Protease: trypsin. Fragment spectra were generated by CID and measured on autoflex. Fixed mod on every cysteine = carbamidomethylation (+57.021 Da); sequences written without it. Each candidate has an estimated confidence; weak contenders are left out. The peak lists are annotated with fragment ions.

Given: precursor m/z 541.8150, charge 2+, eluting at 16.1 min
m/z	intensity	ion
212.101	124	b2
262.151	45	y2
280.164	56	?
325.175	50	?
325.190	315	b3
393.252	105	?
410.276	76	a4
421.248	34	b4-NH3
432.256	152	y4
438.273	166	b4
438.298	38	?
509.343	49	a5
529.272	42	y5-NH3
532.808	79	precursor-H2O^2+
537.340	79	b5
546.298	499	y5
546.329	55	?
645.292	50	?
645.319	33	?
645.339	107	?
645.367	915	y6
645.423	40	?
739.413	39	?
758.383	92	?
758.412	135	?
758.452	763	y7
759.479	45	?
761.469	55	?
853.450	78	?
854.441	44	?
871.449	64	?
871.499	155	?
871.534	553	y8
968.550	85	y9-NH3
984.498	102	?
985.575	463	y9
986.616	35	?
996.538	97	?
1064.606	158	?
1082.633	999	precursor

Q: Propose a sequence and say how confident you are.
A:
* PNLLVNGISR (prob. 0.99)

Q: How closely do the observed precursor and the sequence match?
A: The m/z calculates to 541.8195, so the error is -8.3 ppm.

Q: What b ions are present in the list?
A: b2, b3, b4 and b5.

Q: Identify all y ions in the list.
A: y2, y4, y5, y6, y7, y8 and y9.

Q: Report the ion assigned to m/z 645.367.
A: The peak at m/z 645.367 belongs to y6, i.e. the last 6 residues (VNGISR), charge 1+.